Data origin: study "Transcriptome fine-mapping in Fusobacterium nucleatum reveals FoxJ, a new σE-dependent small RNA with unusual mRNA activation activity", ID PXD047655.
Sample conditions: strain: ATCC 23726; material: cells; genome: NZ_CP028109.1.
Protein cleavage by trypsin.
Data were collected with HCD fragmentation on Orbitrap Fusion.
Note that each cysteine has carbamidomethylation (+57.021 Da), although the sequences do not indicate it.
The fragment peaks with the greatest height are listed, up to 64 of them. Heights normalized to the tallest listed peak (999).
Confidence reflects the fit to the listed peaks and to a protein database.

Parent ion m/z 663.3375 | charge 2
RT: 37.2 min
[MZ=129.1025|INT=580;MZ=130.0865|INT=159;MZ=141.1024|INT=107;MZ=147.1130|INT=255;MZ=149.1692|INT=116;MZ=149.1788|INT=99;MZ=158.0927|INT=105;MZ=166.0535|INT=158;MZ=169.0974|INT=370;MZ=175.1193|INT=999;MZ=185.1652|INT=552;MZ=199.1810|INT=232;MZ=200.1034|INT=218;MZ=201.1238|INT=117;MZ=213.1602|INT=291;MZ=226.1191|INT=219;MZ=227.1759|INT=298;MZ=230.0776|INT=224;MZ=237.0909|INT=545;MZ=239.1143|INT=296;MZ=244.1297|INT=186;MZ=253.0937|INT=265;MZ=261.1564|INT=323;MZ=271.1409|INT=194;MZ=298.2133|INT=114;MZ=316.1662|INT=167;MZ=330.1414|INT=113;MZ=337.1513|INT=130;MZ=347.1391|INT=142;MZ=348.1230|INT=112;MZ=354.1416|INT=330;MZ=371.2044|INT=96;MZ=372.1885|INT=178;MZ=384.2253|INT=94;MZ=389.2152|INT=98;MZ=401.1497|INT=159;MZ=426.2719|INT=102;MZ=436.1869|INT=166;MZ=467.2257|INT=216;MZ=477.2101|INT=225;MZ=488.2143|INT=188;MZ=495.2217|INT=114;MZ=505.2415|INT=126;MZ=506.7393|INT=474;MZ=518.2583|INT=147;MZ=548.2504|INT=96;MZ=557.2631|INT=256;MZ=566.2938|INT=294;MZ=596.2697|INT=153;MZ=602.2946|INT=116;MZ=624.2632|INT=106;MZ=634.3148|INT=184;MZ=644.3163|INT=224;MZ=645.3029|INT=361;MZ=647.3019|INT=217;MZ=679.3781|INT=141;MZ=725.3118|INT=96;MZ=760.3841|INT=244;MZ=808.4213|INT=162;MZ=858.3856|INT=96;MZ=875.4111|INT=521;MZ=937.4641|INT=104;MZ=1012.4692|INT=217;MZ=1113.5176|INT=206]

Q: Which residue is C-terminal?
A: Lysine, K.

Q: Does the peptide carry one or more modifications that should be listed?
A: Modifications to report: none.

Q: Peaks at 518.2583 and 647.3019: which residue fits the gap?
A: The gap equals 129.0436 and corresponds to glutamate (E), which has a residue mass of 129.0426.

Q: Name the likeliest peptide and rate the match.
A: VLTHDIEEQNK [confident]

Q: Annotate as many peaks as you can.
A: 147.1130 -> y1, 261.1564 -> y2, 389.2152 -> y3, 518.2583 -> y4, 647.3019 -> y5, 760.3841 -> y6, 875.4111 -> y7, 1012.4692 -> y8, 506.7393 -> y8^2, 1113.5176 -> y9, 557.2631 -> y9^2, 213.1602 -> b2, 566.2938 -> b5, 679.3781 -> b6, 808.4213 -> b7, 937.4641 -> b8, 129.1025 -> y1-H2O, 130.0865 -> y1-NH3, 244.1297 -> y2-NH3, 371.2044 -> y3-H2O, 372.1885 -> y3-NH3, 858.3856 -> y7-NH3, 185.1652 -> a2, 354.1416 -> int. THD, 467.2257 -> int. LTHD, 495.2217 -> int. HDIE

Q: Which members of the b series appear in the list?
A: b2, b5, b6, b7 and b8.